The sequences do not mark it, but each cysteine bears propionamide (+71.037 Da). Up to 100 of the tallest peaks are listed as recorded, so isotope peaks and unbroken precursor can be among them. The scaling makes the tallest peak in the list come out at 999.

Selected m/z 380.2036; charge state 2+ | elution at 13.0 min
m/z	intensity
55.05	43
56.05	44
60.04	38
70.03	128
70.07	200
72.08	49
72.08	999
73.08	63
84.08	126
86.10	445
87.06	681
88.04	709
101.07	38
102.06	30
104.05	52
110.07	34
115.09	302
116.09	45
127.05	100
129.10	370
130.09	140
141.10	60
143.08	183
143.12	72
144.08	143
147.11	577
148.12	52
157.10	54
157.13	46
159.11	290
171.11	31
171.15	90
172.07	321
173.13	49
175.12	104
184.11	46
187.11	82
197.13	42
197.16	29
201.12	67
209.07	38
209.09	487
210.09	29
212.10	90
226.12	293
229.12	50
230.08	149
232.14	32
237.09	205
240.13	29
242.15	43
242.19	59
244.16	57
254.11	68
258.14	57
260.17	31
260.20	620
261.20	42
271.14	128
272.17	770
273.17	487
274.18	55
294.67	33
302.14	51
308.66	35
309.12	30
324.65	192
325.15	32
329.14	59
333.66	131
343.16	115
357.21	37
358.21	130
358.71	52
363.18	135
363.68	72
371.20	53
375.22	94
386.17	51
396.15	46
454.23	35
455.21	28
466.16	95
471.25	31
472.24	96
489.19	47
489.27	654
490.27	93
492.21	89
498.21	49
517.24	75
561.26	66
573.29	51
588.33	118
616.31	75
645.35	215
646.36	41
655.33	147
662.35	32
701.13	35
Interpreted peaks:
147.11,y_1
260.20,y_2
375.22,y_3
489.27,y_4
588.33,y_5
294.67,y_5++
645.35,y_6
172.07,b_2
271.14,b_3
129.10,y_1-H2O
130.09,y_1-NH3
242.19,y_2-H2O
357.21,y_3-H2O
471.25,y_4-H2O
472.24,y_4-NH3
254.11,b_3-NH3
87.06,a_1
144.08,a_2
371.20,parent-H2O++
157.10,internal-GV
201.12,internal-DI-CO
229.12,internal-DI
230.08,internal-ND
329.14,internal-VND
343.16,internal-NDI
386.17,internal-GVND
72.08,immonium V
84.08,immonium K-NH3
86.10,immonium L/I
88.04,immonium D
73.08,immonium V isotope
148.12,y_1 isotope
261.20,y_2 isotope
490.27,y_4 isotope
646.36,y_6 isotope
Assignment: NGVNDIK
Confidence: near certain
Modifications: none; Molecular formula: C31H54N10O12; Calculated mass: 758.3923 Da; Mass error: +0.5 ppm; Matched intensity: 53%; Bond coverage: 6 of 6; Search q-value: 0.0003; From protein: cAMP-dependent protein kinase catalytic subunit alpha (PRKACA, P00517); Protein positions: 287-293; Stretches of unproven order: none

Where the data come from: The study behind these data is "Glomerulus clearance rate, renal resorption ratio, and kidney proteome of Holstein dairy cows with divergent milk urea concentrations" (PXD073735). The sample under study is from Bos taurus. Conditions of this sample: strain: German Holstein; material: kidney cortex and medulla; medium: total mixed ration, 15% crude protein. The protein sample was treated with trypsin for digestion. Analysis was carried out on Q Exactive HF.